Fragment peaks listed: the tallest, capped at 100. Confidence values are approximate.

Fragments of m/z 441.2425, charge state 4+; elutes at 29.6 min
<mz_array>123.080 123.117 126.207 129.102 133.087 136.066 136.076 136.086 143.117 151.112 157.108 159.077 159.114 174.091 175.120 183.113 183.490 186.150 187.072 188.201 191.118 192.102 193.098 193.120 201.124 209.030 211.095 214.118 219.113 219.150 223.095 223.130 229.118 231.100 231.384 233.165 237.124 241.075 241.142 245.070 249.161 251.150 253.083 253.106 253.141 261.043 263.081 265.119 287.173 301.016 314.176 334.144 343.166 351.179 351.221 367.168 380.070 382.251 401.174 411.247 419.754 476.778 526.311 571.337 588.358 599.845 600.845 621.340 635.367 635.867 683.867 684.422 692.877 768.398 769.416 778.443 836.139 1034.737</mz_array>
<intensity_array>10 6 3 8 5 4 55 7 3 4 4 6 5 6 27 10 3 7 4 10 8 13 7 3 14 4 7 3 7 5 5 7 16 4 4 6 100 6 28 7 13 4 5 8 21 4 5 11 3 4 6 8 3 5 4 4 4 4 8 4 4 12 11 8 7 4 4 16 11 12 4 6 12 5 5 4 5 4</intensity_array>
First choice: TYLDAFVNHLSAVRR (prob. 99%)
Formula: C79H124N24O22 | Theoretical neutral mass: 1760.9322 Da | Precursor mass error: +4.9 ppm | Bonds covered: 10 of 14 | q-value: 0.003 | From protein: TonB-dependent receptor (NITMOv2_1614, A0A0K2GAR6) | Residues: 584-598 | Taxon: Nitrospira moscoviensis | Order taken from the database: T1-Y2, S11-R14
Marked peaks: imm Y = 136.076, y1-18 = 157.108, y1 = 175.120, a2 = 237.124, b2 = 265.119, internal VNH = 351.179, y6^2 = 351.221, y7^2 = 419.754, y8^2 = 476.778, y9^2 = 526.311, y5-17 = 571.337, y5 = 588.358, y10^2 = 599.845, y11^2 = 635.367, y11^2+i = 635.867, y12-18^2 = 683.867, y6-17 = 684.422, y12^2 = 692.877

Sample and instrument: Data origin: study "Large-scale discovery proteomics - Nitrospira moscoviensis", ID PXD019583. Organism of origin: Nitrospira moscoviensis. Recorded for this sample: strain: M-1; genome: NZ_CP011801.1; material: cells; medium: NOB mineral salts medium with nitrite; setting: membrane bioreactor, steady state; extract: membrane protein fraction (DDM solubilised). Enzyme: trypsin. These spectra were measured on Q Exactive.